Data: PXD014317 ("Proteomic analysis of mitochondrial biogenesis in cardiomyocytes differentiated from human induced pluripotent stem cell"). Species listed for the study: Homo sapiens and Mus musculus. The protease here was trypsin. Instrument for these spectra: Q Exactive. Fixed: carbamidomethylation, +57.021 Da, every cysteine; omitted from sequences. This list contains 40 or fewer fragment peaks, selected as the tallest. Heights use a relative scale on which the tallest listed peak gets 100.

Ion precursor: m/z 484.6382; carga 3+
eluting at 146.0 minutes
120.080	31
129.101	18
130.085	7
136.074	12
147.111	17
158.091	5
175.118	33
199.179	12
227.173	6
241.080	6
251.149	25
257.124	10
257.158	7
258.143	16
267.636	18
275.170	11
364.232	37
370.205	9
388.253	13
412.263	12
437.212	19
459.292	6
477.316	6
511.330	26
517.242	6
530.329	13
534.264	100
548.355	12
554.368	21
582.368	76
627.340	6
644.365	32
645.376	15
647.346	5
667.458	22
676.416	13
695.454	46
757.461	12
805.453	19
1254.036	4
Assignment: RLAAVALINAAIQK, probability 99%
Molecular formula: C65H118N20O17
Matched intensity: 47%
Bonds covered: 10 of 13
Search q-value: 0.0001
Source protein: Ras GTPase-activating-like protein IQGAP1 (IQGAP1, P46940)
Protein positions: 388-401
Stretches of unproven order: R1-A4
Fragment annotation: b6 = 582.368 | b7 = 695.454 | y6 = 644.365 | b5 = 511.330 | a7 = 667.458 | y1-H2O = 129.101 | y1 = 147.111 | y2-NH3 = 258.143 | y5 = 530.329 | y3 = 388.253 | b4 = 412.263 | y7 = 757.461 | y2 = 275.170 | NAA internal = 257.124 | INAA internal = 370.205 | y1-NH3 = 130.085 | y5-NH3^2 = 257.158 | y4 = 459.292 | y6-NH3 = 627.340